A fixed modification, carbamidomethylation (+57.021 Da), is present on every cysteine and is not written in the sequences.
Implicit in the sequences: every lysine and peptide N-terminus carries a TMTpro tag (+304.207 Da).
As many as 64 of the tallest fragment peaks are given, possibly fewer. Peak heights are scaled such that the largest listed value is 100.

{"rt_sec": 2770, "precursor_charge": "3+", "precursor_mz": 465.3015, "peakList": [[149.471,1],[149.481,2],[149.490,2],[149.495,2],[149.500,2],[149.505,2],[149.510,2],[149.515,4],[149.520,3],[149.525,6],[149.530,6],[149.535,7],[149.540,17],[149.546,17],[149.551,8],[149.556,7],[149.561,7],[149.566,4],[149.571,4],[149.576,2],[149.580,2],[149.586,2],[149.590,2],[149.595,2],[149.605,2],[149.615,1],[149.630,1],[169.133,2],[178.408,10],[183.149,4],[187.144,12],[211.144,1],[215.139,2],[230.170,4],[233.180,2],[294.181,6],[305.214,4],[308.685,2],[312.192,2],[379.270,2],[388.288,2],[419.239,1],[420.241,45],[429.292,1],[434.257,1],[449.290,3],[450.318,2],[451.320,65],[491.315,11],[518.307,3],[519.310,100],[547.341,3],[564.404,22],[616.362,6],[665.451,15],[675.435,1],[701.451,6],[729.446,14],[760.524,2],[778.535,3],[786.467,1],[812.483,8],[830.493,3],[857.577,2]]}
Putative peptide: DVPLTIK (very strong, 99%)
Elemental formula: C52[13C]14H114N10[15N]4O17
Theoretical neutral mass: 1392.8837 Da
Mass error: -0.8 ppm
Explained intensity: 68%
Backbone bonds with an ion: 6 of 6
Protein: Lysosomal acid glucosylceramidase (GBA1, P04062)
Precursor neutral mass: 1392.883 Da
Interpreted peaks:
183.149  internal PL-CO
187.144  internal LT-CO
211.144  internal PL
215.139  internal LT
294.181  internal PLT-H2O
305.214  tag ion
312.192  internal PLT
420.241  b1+
429.292  y5-H2O++
451.320  y1+
491.315  a2+
519.310  b2+
564.404  y2+
616.362  b3+
665.451  y3+
701.451  a4+
729.446  b4+
760.524  y4-H2O+
778.535  y4+
812.483  b5-H2O+
830.493  b5+
857.577  y5-H2O+

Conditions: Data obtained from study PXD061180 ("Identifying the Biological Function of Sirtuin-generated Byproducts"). Taxonomy: Homo sapiens. Sample conditions: strain: HCT116; material: cell lysate; extract: soluble fraction after 48-58 °C heat gradient; multiplexed treatments: water control, O-acetyl-ADP-ribose, ADP-ribose, nicotinamide, NAD, AMP (1 mM each). Digestion of the proteins employed trypsin. Instrument: Orbitrap Fusion Lumos; fragmentation: HCD.